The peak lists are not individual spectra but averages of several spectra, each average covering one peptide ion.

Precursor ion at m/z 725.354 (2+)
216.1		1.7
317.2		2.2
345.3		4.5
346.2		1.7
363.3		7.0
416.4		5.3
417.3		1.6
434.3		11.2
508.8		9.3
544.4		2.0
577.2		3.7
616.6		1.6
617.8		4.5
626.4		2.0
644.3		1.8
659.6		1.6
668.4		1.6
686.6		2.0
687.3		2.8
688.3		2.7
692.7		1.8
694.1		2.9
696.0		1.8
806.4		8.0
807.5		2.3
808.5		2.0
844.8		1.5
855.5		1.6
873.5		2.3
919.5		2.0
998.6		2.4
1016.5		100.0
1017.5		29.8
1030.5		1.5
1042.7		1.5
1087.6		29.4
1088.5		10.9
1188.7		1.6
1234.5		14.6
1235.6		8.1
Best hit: NTFAPLTQWEDK [high, 99%]
Modifications: none
Formula: C66H96N16O21
Monoisotopic mass: 1448.6936 Da
Intensity explained: 89%
Backbone bonds with an ion: 7 of 11
From protein: Sulfur acceptor protein CsdE (csdE, P0AGF2)
Stretches of unproven order: N1-T2, T7-Q8, W9-E10, D11-K12
Peak assignments: 216.1 (b2), 345.3 (b3-H2O), 363.3 (b3), 416.4 (b4-H2O), 434.3 (b4), 508.8 (y8 2+), 577.2 (y4), 617.8 (y10 2+), 626.4 (b6-H2O), 687.3 (y5-H2O), 806.4 (y6), 807.5 (y6 isotope), 855.5 (b8-H2O), 873.5 (b8), 919.5 (y7), 998.6 (y8-H2O), 1016.5 (y8), 1017.5 (y8 isotope), 1087.6 (y9), 1088.5 (y9 isotope), 1188.7 (b10), 1234.5 (y10), 1235.6 (y10 isotope)

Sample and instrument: The sample was taken from Escherichia coli. Which fragmentation method? CID. Expect fragment mass errors of up to 0.5 m/z.